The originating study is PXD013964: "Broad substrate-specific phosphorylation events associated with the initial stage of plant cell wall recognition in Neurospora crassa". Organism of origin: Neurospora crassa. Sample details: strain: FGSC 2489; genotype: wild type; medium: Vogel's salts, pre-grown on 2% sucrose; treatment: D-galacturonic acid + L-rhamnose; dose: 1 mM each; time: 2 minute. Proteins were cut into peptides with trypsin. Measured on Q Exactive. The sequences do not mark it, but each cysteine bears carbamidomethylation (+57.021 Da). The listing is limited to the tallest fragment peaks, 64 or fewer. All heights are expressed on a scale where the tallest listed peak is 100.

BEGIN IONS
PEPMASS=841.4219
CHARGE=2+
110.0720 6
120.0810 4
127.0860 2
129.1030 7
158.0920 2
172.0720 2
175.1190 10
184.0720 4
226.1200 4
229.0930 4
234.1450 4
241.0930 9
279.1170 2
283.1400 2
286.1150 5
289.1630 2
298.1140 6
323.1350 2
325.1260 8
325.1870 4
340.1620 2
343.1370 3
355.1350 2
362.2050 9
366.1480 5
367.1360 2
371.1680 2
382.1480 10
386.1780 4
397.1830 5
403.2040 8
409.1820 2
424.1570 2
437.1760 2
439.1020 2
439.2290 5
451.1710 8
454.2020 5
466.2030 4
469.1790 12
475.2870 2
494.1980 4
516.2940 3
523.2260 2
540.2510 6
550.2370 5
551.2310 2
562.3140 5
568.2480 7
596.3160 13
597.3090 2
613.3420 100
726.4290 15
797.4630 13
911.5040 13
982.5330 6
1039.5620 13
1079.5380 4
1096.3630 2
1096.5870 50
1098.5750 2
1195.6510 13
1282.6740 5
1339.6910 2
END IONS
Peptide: GGGGGGGSVGGANALPLNNR
How sure: confident, 99%
Mods: none; Formula: C67H112N26O25; Theoretical neutral mass: 1680.8292 Da; Mass error: +0.0 ppm; Intensity explained: 70%; Protein match: ATP-dependent RNA helicase dbp2 (drh-1, Q7SBC6); Protein positions: 541-560; Protein's organism: Neurospora crassa; Observed mass: 1680.829 Da; Residues whose order the peaks leave open: none
What each peak is:
m/z 158.0920: y1-NH3
m/z 172.0720: b3
m/z 175.1190: y1
m/z 229.0930: b4
m/z 286.1150: b5
m/z 289.1630: y2
m/z 325.1260: b6-H2O
m/z 325.1870: int PLN
m/z 343.1370: b6
m/z 382.1480: b7-H2O
m/z 386.1780: y3-NH3
m/z 403.2040: y3
m/z 439.2290: int PLNN
m/z 469.1790: b8-H2O
m/z 516.2940: y4
m/z 568.2480: b9-H2O
m/z 596.3160: y5-NH3
m/z 613.3420: y5
m/z 726.4290: y6
m/z 797.4630: y7
m/z 911.5040: y8
m/z 982.5330: y9
m/z 1039.5620: y10
m/z 1096.5870: y11
m/z 1195.6510: y12
m/z 1282.6740: y13
m/z 1339.6910: y14